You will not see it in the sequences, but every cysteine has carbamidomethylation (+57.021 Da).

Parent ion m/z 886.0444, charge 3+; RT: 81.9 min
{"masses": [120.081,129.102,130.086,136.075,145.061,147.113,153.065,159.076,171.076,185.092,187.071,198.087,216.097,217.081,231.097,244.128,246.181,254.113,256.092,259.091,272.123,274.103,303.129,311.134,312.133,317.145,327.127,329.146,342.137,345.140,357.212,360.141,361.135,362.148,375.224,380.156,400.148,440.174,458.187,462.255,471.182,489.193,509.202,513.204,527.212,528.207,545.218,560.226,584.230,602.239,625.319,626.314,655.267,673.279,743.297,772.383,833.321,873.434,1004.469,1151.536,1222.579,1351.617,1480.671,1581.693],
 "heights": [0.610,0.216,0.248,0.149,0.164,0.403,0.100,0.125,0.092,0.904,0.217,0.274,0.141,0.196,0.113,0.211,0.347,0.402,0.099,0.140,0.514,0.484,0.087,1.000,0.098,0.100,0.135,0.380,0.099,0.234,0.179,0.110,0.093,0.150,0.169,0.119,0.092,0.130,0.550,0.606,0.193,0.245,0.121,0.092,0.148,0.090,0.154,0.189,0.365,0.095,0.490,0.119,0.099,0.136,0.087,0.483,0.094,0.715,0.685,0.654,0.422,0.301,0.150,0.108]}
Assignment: [Acetyl]-AASGESGASGGGGSTEEAFMTFYSEVK
Confidence: high
Other possibilities: none
Mods: acetylation on the N-terminus | Molecular formula: C112H166N28O45S | Error: -6.4 ppm | Bonds covered: 20 of 26 | Protein match: DnaJ homolog subfamily C member 8 (Dnajc8, Q6NZB0) | Position in protein: 2-28 | Organism: Mus musculus | Order taken from the database: A1-A2, S9-S14
Ion assignments: b4-18 at 311.134 | b2 at 185.092 | y7 at 873.434 | y8 at 1004.469 | y9 at 1151.536 | Imm-F at 120.081 | y4 at 462.255 | b5 at 458.187 | b3 at 272.123 | y5 at 625.319 | int. SGE at 274.103 | y6 at 772.383 | y10 at 1222.579 | y1 at 147.113 | b3-18 at 254.113 | b4 at 329.146 | b7-18 at 584.230 | y2 at 246.181 | y11 at 1351.617 | int. ASG-18 at 198.087 | y1-17 at 130.086 | int. ASGE at 345.140 | int. GE at 187.071 | y1-18 at 129.102 | a3 at 244.128 | int. ES at 217.081 | y3-18 at 357.212 | y3 at 375.224 | int. SG at 145.061 | b6 at 545.218 | y12 at 1480.671 | Imm-Y at 136.075 | b6-18 at 527.212 | int. ASG at 216.097 | int. EE at 259.091 | b8 at 673.279 | b5-18 at 440.174 | int. AS at 159.076 | int. TE at 231.097 | int. TEE at 360.141 | y13 at 1581.693 | int. SGE-18 at 256.092 | b8-18 at 655.267 | b7 at 602.239 | int. SGES at 361.135 | int. SGAS at 303.129

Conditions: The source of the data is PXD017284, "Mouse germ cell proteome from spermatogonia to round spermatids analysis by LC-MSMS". In terms of species, the sample is from Mus musculus. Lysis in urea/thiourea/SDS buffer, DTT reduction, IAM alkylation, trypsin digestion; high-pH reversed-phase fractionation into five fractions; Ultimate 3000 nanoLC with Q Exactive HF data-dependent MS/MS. Recorded for this sample: material: male germ cells; fraction: fraction 1. Proteolysis was carried out with trypsin. Run on Q Exactive HF, fragmented with HCD.